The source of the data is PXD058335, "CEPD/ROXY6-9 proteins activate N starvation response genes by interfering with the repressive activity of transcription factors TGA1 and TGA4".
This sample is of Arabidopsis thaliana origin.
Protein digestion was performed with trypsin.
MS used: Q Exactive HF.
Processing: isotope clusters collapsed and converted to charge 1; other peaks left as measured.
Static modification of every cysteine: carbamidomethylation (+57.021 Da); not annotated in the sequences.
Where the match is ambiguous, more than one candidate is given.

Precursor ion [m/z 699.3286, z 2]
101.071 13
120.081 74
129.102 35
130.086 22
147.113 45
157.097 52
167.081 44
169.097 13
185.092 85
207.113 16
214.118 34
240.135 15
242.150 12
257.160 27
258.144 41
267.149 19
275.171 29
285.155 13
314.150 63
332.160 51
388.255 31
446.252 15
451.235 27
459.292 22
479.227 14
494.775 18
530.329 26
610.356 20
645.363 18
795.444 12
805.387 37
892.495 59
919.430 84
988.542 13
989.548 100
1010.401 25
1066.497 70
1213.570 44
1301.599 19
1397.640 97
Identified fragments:
* 147.113 = y1 +K
* 275.171 = y2 +Q
* 388.255 = y3 +L
* 459.292 = y4 +A
* 530.329 = y5 +A
* 805.387 = y7 +CD
* 919.430 = y8 +N
* 1066.497 = y9 +F
* 1213.570 = y10 +F
* 185.092 = b2 +PS
* 332.160 = b3 +F
* 479.227 = b4 +F
* 1010.401 = b9
* 129.102 = y1-H2O
* 130.086 = y1-NH3
* 257.160 = y2-H2O
* 258.144 = y2-NH3
* 167.081 = b2-H2O
* 314.150 = b3-H2O
* 157.097 = a2
* 451.235 = a4
* 242.150 = internal-LQ
* 101.071 = imm. Q
* 120.081 = imm. F
Top candidate: PSFFNCDAALQK, very high, 99%
Elemental formula: C62H92N16O19S
Calculated monoisotopic mass: 1396.6445 Da
Precursor mass error: -1.4 ppm
Intensity explained: 67%
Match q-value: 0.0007
Protein match: SWI/SNF complex component SNF12 homolog (At5g14170, Q9FMT4)
Taxon: Arabidopsis thaliana
Specificity: one end was not made by the enzyme
Order not fixed by the main ion series: P1-S2, C6-D7